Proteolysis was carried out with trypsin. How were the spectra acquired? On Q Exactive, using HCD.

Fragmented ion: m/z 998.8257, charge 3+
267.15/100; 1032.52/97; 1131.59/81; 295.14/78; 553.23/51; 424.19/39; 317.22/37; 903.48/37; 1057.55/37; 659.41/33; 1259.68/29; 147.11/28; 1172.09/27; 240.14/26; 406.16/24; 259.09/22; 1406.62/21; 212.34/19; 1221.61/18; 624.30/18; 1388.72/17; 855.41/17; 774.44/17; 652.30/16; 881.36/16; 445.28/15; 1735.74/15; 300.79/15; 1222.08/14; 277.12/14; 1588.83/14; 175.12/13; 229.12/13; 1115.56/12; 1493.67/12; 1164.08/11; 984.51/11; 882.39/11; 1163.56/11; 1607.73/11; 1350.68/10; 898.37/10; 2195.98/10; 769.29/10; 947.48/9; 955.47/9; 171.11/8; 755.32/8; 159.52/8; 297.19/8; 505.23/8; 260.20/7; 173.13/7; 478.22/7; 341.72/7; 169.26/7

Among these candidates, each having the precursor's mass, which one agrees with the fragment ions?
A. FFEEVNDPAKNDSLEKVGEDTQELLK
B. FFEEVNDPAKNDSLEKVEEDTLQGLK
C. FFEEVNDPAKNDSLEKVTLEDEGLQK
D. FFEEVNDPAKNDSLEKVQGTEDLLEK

Pick B, FFEEVNDPAKNDSLEKVEEDTLQGLK. Matched b and y ions per candidate: 18 for A, 23 for B, 18 for C and 17 for D.

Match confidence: firm, 99%
Peak assignments: 147.11 = y(1), 171.11 = internal GL, 229.12 = internal EV, 259.09 = internal EE, 260.20 = y(2), 267.15 = a(2), 277.12 = internal FE, 295.14 = b(2), 297.19 = internal PAK, 317.22 = y(3), 406.16 = internal FEE, 424.19 = b(3), 445.28 = y(4), 505.23 = internal FEEV, 553.23 = b(4), 624.30 = a(5), 652.30 = b(5), 659.41 = y(6), 774.44 = y(7), 881.36 = b(7), 903.48 = y(8), 1032.52 = y(9), 1057.55 = y(19)^2, 1131.59 = y(10), 1163.56 = y(21)-17^2, 1172.09 = y(21)^2, 1221.61 = y(22)^2, 1259.68 = y(11), 1350.68 = y(24)^2, 1388.72 = y(12), 1406.62 = b(12), 1493.67 = b(13), 1588.83 = y(14)